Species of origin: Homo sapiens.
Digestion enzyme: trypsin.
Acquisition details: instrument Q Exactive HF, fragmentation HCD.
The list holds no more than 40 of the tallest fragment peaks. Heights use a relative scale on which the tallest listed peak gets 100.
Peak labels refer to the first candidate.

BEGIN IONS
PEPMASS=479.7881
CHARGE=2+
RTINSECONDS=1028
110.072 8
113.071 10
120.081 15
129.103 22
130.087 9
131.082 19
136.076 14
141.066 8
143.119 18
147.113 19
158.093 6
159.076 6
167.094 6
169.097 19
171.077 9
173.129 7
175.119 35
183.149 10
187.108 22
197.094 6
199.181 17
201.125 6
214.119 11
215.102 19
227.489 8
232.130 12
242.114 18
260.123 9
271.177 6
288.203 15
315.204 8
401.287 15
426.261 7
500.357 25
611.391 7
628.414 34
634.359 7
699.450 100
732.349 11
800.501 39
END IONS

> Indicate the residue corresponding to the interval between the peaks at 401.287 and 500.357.
The gap equals 99.070 and corresponds to valine (V), which has a residue mass of 99.068.

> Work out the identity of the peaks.
y1 +R at 175.119 | y2 +I at 288.203 | y3 +L at 401.287 | y4 +V at 500.357 | y5 +Q at 628.414 | y6 +A at 699.450 | y7 +T at 800.501 | b1 +[Carbamidomethyl]-T at 159.076 | b2 +T at 260.123 | y1-NH3 at 158.093 | y2-NH3 at 271.177 | y5-NH3 at 611.391 | b2-H2O at 242.114 | a1 at 131.082 | a2 at 232.130

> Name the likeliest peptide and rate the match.
* [Carbamidomethyl]-TTAQVLIR 90%

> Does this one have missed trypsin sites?
There are none.

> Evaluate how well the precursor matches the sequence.
A theoretical m/z of 479.7876 puts the error at +1.0 ppm.

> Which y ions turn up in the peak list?
y1, y2, y3, y4, y5, y6 and y7.

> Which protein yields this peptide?
Aldo-keto reductase family 1 member B15 (AKR1B15, C9JRZ8), residues 244 to 251 (other genes whose proteins hold it: 1).